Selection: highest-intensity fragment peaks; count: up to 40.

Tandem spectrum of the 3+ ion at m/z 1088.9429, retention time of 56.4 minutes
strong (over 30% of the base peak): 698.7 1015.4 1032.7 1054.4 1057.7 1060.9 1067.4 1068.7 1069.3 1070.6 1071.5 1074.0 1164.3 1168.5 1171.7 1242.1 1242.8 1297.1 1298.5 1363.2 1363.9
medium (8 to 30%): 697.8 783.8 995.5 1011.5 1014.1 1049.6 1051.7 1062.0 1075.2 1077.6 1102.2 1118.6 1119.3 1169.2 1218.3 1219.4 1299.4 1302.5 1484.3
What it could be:
  IGKELELFTNSQLVGAGLPLWLPN[+0.9840]GATIRR (confidence 0.70)
  anything else (confidence 0.30)
Assigned peaks: y12++ (697.8), y20++ (1060.9), y22++ +TN (1168.5), y23++ +F (1242.1), y24++ +L (1298.5), y25++ +E (1363.2), y27++ +EL (1484.3), b24++ (1297.1), y20-H2O++ or y29+++ (1051.7)

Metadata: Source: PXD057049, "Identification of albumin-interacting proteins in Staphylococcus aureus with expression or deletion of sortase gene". Sample organism: Staphylococcus aureus. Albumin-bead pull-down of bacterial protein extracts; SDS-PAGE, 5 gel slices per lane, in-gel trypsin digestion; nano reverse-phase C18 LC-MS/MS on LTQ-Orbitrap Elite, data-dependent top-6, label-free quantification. Recorded for this sample: genotype: srtA deletion; treatment: albumin bait; extract: albumin pull-down. The protein sample was treated with trypsin for digestion. MS instrument: LTQ Orbitrap Elite | fragmentation: CID. Fragment masses are of low resolution, good to about 0.5 m/z.